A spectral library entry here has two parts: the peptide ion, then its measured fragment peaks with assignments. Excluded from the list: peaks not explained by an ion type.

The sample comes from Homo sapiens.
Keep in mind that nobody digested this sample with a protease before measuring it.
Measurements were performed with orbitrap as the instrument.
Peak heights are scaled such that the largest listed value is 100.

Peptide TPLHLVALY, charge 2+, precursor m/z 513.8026
110.0713 20 H immonium
136.0757 98 Y immonium
182.0811 100 y1
295.1657 18 y2
348.2027 8 PLH internal
421.2560 15 a4
449.2503 20 b4
461.2847 10 PLHL internal
534.3395 7 a5
544.3248 7 b5-H2O
560.3550 9 PLHLV internal
562.3344 28 b5
631.3956 4 PLHLVA internal
643.3926 8 b6-H2O
661.4019 20 b6
714.4295 5 b7-H2O
Assignment confidence: firm

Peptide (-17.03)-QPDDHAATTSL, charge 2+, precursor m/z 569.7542
110.0714 24 H immonium
132.1019 56 y1
161.0921 5 TS-CO internal
171.0764 9 TS-H2O internal
181.0973 6 a2
189.0867 7 TS internal
201.1233 9 y2-H2O
209.0923 8 b2
209.1034 3 HA internal
219.1341 45 y2
451.6853 4 b9-H2O++
548.2101 53 a5
558.1941 8 b5-H2O
576.2049 100 b5
619.2466 26 a6
629.2294 9 b6-H2O
647.2418 95 b6
690.2837 5 a7
700.2689 6 b7-H2O
718.2788 80 b7
801.3160 48 b8-H2O
819.3265 12 b8
902.3646 11 b9-H2O
989.3953 4 b10-H2O
Assignment confidence: firm

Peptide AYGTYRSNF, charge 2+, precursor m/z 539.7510
112.0870 4 R-NH3 immonium
120.0808 20 F immonium
136.0757 100 Y immonium
166.0862 5 y1
207.1129 44 a2
235.1081 8 b2
413.6966 3 y7-H2O++
478.2416 5 GTYR internal
686.3250 10 y5
787.3748 8 y6
826.3887 12 y7-H2O
844.3953 63 y7
1007.4531 3 y8
Assignment confidence: firm

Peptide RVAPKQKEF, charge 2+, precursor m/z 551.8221
120.0810 13 F immonium
239.1506 27 b2-NH3
277.1184 29 y2-H2O
299.2197 15 a3
327.2142 56 b3
331.7082 26 b6-H2O++
423.2243 14 y3
424.2669 11 b4
469.2831 34 b8++
535.3337 12 b5-NH3
652.4257 25 a6
662.4088 16 b6-H2O
663.3951 12 b6-NH3
680.4206 82 b6
808.5167 27 b7
919.5473 100 b8-H2O
Assignment confidence: firm

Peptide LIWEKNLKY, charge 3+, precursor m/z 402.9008
136.0757 50 Y immonium
159.0916 100 W immonium
182.0811 20 y1
199.1805 67 a2
227.1759 6 b2
310.1758 25 y2
354.1763 5 EKN-H2O internal
356.2296 12 KNL internal
372.1880 11 EKN internal
423.2605 5 y3
482.2506 5 y7-NH3++
484.3240 10 KNLK internal
485.2730 11 EKNL internal
490.7633 6 y7++
537.3015 7 y4
558.2667 16 WEKN internal
665.3973 20 y5
794.4393 21 y6
980.5196 5 y7
Assignment confidence: firm